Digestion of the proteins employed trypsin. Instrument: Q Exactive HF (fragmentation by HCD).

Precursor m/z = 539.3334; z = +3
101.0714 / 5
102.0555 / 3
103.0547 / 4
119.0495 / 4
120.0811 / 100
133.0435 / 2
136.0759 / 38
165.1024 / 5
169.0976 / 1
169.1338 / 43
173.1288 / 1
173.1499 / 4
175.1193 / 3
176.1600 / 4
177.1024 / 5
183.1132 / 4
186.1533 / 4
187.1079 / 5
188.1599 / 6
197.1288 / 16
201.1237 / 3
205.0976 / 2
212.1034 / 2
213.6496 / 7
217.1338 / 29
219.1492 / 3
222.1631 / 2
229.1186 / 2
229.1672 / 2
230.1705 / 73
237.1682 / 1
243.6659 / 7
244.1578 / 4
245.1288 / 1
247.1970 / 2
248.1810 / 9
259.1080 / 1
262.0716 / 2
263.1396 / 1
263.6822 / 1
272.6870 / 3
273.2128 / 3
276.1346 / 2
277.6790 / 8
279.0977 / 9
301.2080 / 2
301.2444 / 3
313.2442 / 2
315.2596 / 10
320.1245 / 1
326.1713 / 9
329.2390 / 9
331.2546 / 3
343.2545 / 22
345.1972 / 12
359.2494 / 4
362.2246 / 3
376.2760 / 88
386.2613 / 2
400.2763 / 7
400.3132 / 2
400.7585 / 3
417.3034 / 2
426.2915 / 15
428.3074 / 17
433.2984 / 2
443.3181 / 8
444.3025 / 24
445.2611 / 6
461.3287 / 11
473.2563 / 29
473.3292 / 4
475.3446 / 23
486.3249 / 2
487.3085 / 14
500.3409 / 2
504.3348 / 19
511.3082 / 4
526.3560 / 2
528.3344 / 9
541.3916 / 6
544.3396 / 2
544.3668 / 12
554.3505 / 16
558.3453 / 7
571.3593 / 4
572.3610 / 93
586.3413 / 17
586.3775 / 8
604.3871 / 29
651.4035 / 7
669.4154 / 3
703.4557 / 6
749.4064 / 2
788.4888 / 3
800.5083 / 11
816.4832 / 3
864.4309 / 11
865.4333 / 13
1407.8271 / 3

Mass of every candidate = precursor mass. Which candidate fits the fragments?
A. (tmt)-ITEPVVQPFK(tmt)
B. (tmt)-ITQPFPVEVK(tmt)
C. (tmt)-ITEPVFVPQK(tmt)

The answer is (tmt)-ITQPFPVEVK(tmt), option B.

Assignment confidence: 99%
Assignments:
101.0714  Imm-Q
102.0555  Imm-E
120.0811  Imm-F
169.1338  int(PV-CO)
197.1288  int(PV)
201.1237  int(VE-CO)
217.1338  int(PF-CO)
229.1186  int(VE)
230.1705  tag ion
245.1288  int(PF)
315.2596  a1
326.1713  int(PVE)
343.2545  b1
359.2494  y1-NH3
376.2760  y1
400.7585  y5++
426.2915  b2-H2O
444.3025  b2
475.3446  y2
544.3668  a3
554.3505  b3-H2O
572.3610  b3
586.3775  y3-H2O
604.3871  y3
651.4035  b4-H2O
669.4154  b4
703.4557  y4
788.4888  a5
800.5083  y5
816.4832  b5